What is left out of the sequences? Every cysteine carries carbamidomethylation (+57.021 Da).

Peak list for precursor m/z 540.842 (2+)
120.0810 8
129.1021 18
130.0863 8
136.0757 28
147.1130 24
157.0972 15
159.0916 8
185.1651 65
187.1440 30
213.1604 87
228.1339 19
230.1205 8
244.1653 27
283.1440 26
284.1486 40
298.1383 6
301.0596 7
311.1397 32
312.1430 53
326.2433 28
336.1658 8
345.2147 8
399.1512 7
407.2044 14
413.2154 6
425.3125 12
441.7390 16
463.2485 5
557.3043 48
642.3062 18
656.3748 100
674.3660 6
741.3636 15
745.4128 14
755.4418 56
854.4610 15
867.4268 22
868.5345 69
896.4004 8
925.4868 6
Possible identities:
* VLLVVGGQAPK [99%]
Formula: C50H89N13O13; Calculated monoisotopic mass: 1079.6703 Da; Backbone bonds with an ion: 6 of 10; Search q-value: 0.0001; Protein: Kelch-like protein diablo (LOC113506599, A0A7E5WYA2); Neutral mass: 1079.669 Da
Peak identities: 147.1130 y1 | 244.1653 y2 | 557.3043 y6 | 656.3748 y7 | 755.4418 y8 | 868.5345 y9 | 213.1604 b2 | 326.2433 b3 | 425.3125 b4 | 129.1021 y1-H2O | 130.0863 y1-NH3 | 185.1651 a2 | 157.0972 int(VG)

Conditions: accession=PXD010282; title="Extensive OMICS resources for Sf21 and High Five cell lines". Species listed for the study: Spodoptera frugiperda and Trichoplusia ni. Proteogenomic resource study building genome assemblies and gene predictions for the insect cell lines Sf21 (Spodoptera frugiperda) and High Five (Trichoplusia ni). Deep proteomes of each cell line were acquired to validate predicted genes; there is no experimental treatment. Sample conditions: strain: High Five; material: cells; extract: tryptic peptides, high pH reversed-phase prefractionated; method: MaxQuant Andromeda peak list, HCD FTMS. The proteins had been digested by trypsin. Fragment peaks have been charge-reduced to 1+ wherever their charge could be determined.